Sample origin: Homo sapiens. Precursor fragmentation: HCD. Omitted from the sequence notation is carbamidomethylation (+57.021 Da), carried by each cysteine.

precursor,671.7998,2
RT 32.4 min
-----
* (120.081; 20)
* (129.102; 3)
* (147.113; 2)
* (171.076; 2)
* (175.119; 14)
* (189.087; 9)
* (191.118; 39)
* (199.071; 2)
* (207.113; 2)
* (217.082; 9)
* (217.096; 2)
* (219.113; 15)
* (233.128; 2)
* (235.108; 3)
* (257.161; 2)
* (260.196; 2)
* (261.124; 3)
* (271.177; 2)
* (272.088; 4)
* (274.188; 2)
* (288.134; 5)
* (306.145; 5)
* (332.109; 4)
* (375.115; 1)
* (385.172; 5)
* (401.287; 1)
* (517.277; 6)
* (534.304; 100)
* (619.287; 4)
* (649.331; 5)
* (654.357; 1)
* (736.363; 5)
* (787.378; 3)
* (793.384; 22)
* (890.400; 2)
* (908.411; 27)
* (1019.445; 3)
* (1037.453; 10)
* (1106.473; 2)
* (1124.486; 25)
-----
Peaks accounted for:
mz,ion
120.081,immonium F
175.119,y1+
189.087,internal SE-CO
191.118,a2+
199.071,internal SE-H2O
207.113,internal FS-CO
217.082,internal SE
217.096,internal FS-H2O
219.113,b2+
233.128,internal PY-CO
235.108,internal FS
257.161,y2-NH3+
261.124,internal PY
274.188,y2+
288.134,b3-H2O+
306.145,b3+
332.109,internal SED
375.115,internal DGSD
517.277,y4-NH3+
534.304,y4+
649.331,y5+
736.363,y6+
793.384,y7+
890.400,y8-H2O+
908.411,y8+
1019.445,y9-H2O+
1037.453,y9+
1106.473,y10-H2O+
1124.486,y10+
Possible peptides:
  AFSEDGSDPYVR	very high
Elemental formula: C58H83N15O22; Calculated mass: 1341.5837 Da; Mass error: +1.0 ppm; Bonds covered: 9 of 11; Taxon: Homo sapiens; Neutral mass: 1341.585 Da